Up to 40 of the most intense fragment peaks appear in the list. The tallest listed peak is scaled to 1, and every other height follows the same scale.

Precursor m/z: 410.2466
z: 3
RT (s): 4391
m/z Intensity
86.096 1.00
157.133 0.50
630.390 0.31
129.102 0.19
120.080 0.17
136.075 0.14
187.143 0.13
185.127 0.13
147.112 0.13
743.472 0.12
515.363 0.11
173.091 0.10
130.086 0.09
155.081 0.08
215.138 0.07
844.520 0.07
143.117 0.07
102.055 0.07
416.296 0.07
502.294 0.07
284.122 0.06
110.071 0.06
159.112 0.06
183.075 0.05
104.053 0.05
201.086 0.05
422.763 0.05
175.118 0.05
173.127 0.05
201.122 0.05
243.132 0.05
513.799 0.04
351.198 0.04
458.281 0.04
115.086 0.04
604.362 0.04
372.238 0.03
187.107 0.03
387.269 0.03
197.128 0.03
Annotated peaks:
86.10,immonium L/I
102.06,immonium E
129.10,y_1-H2O
130.09,y_1-NH3
147.11,y_1
155.08,internal AT-H2O
157.13,a_2
173.09,internal AT
183.08,internal EA-H2O
185.13,b_2
187.14,internal TI-CO
197.13,internal TI-H2O
201.09,internal EA
215.14,internal TI
243.13,internal LE
372.24,y_6(2+)
416.30,y_3
422.76,y_7(2+)
458.28,y_8(2+)
513.80,y_9-H2O(2+)
515.36,y_4
630.39,y_5
743.47,y_6
844.52,y_7
What it could be: {"ALEATIDVLRK": "99%"}
PTMs: none; Elemental formula: C54H97N15O17; Mass error: -0.6 ppm; Matched intensity: 78%; Cleavages seen: 8 of 10

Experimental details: Digestion of the proteins employed trypsin. Instrument: Q Exactive Plus (fragmentation by HCD).